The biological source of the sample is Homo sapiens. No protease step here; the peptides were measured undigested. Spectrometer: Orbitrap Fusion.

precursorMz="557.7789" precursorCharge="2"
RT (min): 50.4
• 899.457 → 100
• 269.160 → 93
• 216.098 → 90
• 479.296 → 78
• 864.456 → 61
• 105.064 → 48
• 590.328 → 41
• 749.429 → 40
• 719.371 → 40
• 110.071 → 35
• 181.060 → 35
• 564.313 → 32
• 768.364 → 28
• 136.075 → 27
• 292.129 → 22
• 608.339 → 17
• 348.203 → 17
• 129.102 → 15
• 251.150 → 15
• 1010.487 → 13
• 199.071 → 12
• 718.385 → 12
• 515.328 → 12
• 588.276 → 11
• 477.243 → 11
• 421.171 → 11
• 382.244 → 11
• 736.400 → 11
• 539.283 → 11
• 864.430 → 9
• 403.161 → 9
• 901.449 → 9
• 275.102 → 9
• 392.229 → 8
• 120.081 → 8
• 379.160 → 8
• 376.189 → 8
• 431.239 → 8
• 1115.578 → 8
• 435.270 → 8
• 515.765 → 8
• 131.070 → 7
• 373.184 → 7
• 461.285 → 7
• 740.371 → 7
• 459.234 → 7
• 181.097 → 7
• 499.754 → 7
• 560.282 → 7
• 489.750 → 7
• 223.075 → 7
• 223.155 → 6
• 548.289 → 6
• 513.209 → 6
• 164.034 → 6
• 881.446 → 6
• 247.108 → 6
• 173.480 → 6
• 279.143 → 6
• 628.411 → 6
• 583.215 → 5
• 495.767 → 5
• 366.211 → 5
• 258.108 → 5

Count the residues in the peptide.
9 residues.

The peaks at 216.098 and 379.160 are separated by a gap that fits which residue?
They sit 163.062 apart, and that matches tyrosine (Y) (residue mass 163.063).

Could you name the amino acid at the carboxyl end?
Leucine or isoleucine, symbol L/I.

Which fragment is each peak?
269.160 -> y2, 382.244 -> y3, 479.296 -> y4, 608.339 -> y5, 736.400 -> y6, 899.457 -> y7, 216.098 -> b2, 379.160 -> b3, 251.150 -> y2-H2O, 461.285 -> y4-H2O, 590.328 -> y5-H2O, 718.385 -> y6-H2O, 719.371 -> y6-NH3, 881.446 -> y7-H2O, 1010.487 -> y8-NH3, 199.071 -> b2-NH3, 258.108 -> int(QE), 292.129 -> int(QY), 348.203 -> int(PLH), 403.161 -> int(YQE-H2O), 421.171 -> int(YQE), 477.243 -> int(EPLH), 110.071 -> immonium H, 136.075 -> immonium Y

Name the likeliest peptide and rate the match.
{"SQYQEPLHL": "99%"}

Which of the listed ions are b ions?
b2 and b3.

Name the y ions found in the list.
y2, y3, y4, y5, y6 and y7.